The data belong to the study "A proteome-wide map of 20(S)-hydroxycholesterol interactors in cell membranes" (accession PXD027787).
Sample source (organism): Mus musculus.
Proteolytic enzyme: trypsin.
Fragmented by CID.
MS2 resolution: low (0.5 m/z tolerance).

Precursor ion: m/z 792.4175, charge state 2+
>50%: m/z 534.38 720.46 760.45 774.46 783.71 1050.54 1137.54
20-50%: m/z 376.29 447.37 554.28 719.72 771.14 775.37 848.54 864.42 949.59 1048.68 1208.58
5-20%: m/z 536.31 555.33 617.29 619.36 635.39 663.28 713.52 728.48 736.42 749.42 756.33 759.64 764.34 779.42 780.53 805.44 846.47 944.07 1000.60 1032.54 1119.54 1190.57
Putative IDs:
1. SADYVVTGAWSAK(tmt) (99%)
Modifications: a TMT 6/10/11-plex tag on K13
Monoisotopic mass: 1582.8194 Da
Bonds covered: 8 of 12
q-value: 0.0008
Taxon: Mus musculus
Observed mass: 1582.820 Da
Peaks accounted for: {"774.46": "y(5)-NH3", "783.71": "parent-H2O 2+", "720.46": "y(4)", "534.38": "y(3)", "1050.54": "b(10)", "1137.54": "b(11)", "864.42": "b(9)", "447.37": "y(2)", "848.54": "y(6)", "949.59": "y(7)", "1048.68": "y(8)", "376.29": "y(1)", "1208.58": "b(12)", "736.42": "b(7)", "1190.57": "b(12)-H2O", "635.39": "b(6)", "846.47": "b(9)-H2O", "1032.54": "b(10)-H2O", "536.31": "b(5)", "617.29": "b(6)-H2O", "713.52": "y(11) 2+", "1119.54": "b(11)-H2O"}